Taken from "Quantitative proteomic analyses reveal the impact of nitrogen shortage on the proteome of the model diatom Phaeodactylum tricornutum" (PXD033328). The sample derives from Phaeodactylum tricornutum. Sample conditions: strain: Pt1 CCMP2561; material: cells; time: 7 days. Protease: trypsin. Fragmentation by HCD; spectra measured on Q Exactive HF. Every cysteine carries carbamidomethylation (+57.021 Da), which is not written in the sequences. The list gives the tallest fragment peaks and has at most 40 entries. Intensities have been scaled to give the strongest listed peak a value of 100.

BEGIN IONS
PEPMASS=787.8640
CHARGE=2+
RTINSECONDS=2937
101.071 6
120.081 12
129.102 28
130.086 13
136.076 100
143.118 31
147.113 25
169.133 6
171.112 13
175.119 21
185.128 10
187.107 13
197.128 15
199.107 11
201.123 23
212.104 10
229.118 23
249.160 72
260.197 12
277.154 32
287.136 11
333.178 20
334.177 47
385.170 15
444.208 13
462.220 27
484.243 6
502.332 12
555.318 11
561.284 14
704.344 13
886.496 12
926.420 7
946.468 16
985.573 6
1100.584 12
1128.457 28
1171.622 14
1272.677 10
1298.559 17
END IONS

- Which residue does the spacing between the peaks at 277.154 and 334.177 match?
  The residue matching the gap of 57.023 is glycine (G), residue mass 57.021.

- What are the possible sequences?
  LYGISDDSYVEGEK
Confidence: secure, 99%

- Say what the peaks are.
  147.113 → y1
333.178 → y3
462.220 → y4
561.284 → y5
926.420 → y8
1128.457 → y10
1298.559 → y12
277.154 → b2
334.177 → b3
129.102 → y1-H2O
130.086 → y1-NH3
444.208 → y4-H2O
249.160 → a2
143.118 → internal-GI-CO
171.112 → internal-GI
201.123 → internal-IS
229.118 → internal-VE
136.076 → immonium Y